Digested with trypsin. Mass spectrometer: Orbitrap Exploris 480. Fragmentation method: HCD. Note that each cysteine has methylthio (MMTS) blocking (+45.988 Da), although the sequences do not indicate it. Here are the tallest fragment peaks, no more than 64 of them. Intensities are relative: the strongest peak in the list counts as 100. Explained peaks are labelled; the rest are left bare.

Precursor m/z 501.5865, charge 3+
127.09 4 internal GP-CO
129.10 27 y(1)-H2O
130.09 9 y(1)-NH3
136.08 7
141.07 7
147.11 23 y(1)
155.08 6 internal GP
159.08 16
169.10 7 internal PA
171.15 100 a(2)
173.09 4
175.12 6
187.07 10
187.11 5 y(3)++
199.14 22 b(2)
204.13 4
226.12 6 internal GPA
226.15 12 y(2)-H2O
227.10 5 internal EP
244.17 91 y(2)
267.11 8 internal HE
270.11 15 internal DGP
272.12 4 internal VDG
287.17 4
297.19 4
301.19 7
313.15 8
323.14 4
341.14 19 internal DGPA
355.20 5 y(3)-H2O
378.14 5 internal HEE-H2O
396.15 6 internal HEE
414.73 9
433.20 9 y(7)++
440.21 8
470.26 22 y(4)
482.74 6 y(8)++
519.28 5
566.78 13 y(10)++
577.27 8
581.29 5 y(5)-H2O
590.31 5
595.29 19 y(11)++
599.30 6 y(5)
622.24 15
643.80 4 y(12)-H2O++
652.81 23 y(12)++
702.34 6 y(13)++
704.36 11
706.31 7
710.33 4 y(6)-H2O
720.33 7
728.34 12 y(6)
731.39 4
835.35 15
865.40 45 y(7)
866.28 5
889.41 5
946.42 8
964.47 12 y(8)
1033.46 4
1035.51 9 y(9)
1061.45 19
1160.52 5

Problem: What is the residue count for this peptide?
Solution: 14 residues in total.

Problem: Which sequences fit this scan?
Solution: VVDGPAVHEEPEPK
Match probability: 99%

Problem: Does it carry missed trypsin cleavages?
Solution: Count: 0.

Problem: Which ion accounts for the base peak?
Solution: Ion: a(2). m/z: 171.15. Corresponds to the first 2 residues (VV), charge 1+, minus CO.

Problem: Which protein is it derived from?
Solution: HECT-type E3 ubiquitin transferase (AXG93_3857s1340, A0A176W5Q2), residues 3157 to 3170 (other genes whose proteins hold it: 1).

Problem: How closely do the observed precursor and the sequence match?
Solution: A theoretical m/z of 501.5877 puts the error at -2.4 ppm.